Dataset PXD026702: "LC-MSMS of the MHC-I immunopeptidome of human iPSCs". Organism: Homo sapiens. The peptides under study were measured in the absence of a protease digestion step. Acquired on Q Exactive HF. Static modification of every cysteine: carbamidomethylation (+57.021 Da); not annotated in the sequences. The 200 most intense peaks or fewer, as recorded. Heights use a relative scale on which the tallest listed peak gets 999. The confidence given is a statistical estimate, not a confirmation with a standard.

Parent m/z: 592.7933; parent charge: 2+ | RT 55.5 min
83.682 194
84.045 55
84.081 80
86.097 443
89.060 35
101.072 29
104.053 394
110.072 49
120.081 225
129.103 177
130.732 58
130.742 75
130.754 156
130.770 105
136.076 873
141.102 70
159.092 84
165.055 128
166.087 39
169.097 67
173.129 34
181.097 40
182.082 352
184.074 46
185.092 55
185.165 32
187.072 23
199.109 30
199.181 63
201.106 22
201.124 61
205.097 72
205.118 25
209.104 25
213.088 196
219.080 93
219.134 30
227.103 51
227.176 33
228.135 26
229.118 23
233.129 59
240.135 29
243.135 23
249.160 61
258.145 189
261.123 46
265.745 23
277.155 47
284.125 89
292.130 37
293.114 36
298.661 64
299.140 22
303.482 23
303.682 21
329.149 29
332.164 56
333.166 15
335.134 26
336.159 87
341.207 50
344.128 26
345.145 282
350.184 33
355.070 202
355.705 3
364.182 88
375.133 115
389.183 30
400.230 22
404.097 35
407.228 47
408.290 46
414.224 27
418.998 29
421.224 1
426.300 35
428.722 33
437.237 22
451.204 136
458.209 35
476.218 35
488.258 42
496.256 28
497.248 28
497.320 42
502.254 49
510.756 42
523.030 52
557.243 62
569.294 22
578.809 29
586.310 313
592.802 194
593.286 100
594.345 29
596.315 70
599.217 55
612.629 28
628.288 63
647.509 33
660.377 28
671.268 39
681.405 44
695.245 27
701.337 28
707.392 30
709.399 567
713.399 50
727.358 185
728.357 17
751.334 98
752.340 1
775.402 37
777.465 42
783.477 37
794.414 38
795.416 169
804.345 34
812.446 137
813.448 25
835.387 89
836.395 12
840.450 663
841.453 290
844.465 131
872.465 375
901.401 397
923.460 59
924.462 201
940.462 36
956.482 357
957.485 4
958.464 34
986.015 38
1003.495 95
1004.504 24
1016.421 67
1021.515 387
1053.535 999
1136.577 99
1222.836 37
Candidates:
#1 MPDQRVIYY (confidence 99%)
Monoisotopic mass: 1183.5696 Da
Explained intensity: 36%
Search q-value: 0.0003
Protein: Centrosomal P4.1-associated protein (CPAP, Q9HC77)
Species: Homo sapiens
Precursor neutral mass: 1183.572 Da
Interpreted peaks:
84.045,immonium Q-NH3
86.097,immonium L/I
101.072,immonium Q
104.053,immonium M
136.076,immonium Y
182.082,y1
201.106,a2
344.128,b3
345.145,y2
364.182,b6++
497.248,int. PDQR
497.320,int. QRVI
502.254,b8++
596.315,int. PDQRV
628.288,b5
709.399,int. PDQRVI
713.399,y5
727.358,b6
728.357,b6 M+1
956.482,y7
957.485,y7 M+1
1003.495,b8
1004.504,b8 M+1
1053.535,y8